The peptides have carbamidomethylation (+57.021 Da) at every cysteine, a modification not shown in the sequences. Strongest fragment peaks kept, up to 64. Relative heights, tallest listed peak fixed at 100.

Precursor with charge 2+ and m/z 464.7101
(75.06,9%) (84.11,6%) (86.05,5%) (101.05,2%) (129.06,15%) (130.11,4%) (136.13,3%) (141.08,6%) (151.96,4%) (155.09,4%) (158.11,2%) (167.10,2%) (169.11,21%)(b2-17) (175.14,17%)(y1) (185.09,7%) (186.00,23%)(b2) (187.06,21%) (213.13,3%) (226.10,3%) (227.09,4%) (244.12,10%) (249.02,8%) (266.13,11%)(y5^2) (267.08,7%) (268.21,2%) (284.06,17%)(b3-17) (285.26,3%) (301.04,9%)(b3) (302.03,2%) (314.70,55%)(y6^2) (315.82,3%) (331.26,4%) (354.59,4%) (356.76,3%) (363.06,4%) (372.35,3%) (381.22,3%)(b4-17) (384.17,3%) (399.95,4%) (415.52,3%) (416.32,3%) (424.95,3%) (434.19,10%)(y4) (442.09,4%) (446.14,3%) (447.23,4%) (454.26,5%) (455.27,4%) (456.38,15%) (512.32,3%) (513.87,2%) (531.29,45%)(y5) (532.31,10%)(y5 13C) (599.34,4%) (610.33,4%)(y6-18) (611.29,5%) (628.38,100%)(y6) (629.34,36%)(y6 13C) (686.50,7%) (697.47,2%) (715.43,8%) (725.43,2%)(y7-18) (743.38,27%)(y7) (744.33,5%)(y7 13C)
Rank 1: GQDPPSGDR [99%]
Mods: none | Elemental formula: C36H57N13O16 | Monoisotopic mass: 927.4046 Da | Precursor mass error: +1.1 ppm | Explained intensity: 63% | Cleavages seen: 5 of 8 | Species: Homo sapiens | Measured neutral mass: 927.406 Da

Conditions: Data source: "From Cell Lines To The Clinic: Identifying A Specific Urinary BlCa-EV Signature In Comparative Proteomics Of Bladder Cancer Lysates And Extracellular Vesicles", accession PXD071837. The sample comes from Homo sapiens. Protease for the digest: trypsin. Recorded with HCD fragmentation (instrument: Orbitrap Eclipse). Fragment m/z values are accurate only to about 0.5.